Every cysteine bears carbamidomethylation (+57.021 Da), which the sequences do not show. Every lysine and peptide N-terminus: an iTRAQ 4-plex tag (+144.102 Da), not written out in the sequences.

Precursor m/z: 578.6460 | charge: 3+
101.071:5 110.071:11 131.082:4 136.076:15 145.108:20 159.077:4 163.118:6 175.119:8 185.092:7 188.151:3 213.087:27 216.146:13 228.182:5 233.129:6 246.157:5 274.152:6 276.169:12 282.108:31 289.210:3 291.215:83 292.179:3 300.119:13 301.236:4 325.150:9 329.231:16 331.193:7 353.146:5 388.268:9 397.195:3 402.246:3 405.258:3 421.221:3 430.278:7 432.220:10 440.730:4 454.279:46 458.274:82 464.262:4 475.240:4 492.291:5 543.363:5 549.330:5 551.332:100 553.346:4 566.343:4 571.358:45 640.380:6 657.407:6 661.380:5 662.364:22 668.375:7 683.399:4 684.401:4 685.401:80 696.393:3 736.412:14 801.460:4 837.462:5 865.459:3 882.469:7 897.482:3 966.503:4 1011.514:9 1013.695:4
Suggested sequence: AIEINPDSAQPYK, 99%
Formula: C72[13C]6H124N18[15N]2O24
Bonds covered: 9 of 12
Protein match: Hsc70-interacting protein (St13, Q99L47)
Position in protein: 173-185
Species: Mus musculus
Peak annotations: {"101.07": "imm. Q", "131.08": "internal-SA-28", "136.08": "imm. Y", "145.11": "cleaved tag", "159.08": "internal-SA", "185.09": "internal-PD-28", "188.15": "a(1)", "213.09": "internal-PD", "216.15": "b(1)", "276.17": "y(3)(2+)", "282.11": "internal-PDS-18", "291.22": "y(1)", "300.12": "internal-PDS", "301.24": "a(2)", "329.23": "b(2)", "430.28": "a(3)", "454.28": "y(2)", "458.27": "b(3)", "543.36": "a(4)", "551.33": "y(3)", "553.35": "b(4)-18", "571.36": "b(4)", "657.41": "a(5)", "661.38": "y(4)-18", "662.36": "y(4)-17", "668.38": "b(5)-17", "685.40": "b(5)", "837.46": "y(6)", "897.48": "b(7)", "966.50": "b(8)-18"}

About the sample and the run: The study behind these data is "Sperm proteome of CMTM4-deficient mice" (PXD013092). Sample: Mus musculus. Recorded for this sample: material: sperm; itraq mix: Cmtm4 knockout and wild type. The peptides come from proteins digested with trypsin. Analysis was carried out on Q Exactive.